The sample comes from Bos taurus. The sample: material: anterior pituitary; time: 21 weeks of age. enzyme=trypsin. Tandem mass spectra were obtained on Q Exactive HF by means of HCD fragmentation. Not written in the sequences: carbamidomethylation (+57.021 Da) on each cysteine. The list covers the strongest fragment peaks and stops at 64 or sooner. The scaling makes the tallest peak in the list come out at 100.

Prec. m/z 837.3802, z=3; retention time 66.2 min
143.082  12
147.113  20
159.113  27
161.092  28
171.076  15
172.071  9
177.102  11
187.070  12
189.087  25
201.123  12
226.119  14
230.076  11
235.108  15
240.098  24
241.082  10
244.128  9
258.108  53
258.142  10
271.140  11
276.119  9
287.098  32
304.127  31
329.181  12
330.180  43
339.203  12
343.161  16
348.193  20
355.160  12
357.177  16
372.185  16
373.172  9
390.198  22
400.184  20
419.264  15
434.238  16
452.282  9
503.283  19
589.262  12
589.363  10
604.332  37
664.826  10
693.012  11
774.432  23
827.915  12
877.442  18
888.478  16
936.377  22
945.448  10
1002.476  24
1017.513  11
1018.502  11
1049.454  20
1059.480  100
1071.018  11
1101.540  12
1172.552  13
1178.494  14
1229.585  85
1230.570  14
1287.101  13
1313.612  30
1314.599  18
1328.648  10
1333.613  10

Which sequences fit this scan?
{"KDPMDDSFLEGEEENGLTLNEK": "99%"}

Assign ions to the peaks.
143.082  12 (?)
147.113  20 (y1)
159.113  27 (?)
161.092  28 (?)
171.076  15 (?)
172.071  9 (?)
177.102  11 (?)
187.070  12 (?)
189.087  25 (?)
201.123  12 (?)
226.119  14 (b2-H2O)
230.076  11 (?)
235.108  15 (?)
240.098  24 (?)
241.082  10 (?)
244.128  9 (b2)
258.108  53 (?)
258.142  10 (y2-H2O)
271.140  11 (?)
276.119  9 (?)
287.098  32 (?)
304.127  31 (?)
329.181  12 (TLN internal)
330.180  43 (SFL-H2O internal)
339.203  12 (?)
343.161  16 (?)
348.193  20 (SFL internal)
355.160  12 (?)
357.177  16 (LNE internal)
372.185  16 (y3-H2O)
373.172  9 (y3-NH3)
390.198  22 (y3)
400.184  20 (?)
419.264  15 (?)
434.238  16 (?)
452.282  9 (?)
503.283  19 (y4)
589.262  12 (?)
589.363  10 (?)
604.332  37 (y5)
664.826  10 (?)
693.012  11 (?)
774.432  23 (y7)
827.915  12 (?)
877.442  18 (?)
888.478  16 (y8)
936.377  22 (b8)
945.448  10 (?)
1002.476  24 (?)
1017.513  11 (y9)
1018.502  11 (?)
1049.454  20 (b9)
1059.480  100 (?)
1071.018  11 (?)
1101.540  12 (?)
1172.552  13 (?)
1178.494  14 (b10)
1229.585  85 (?)
1230.570  14 (?)
1287.101  13 (?)
1313.612  30 (?)
1314.599  18 (y12-H2O)
1328.648  10 (?)
1333.613  10 (?)

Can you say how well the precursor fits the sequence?
The theoretical value, m/z 837.3795, yields a relative error of +0.9 ppm.

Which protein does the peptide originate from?
Secretogranin-1 (CHGB, P23389), residues 508 to 529.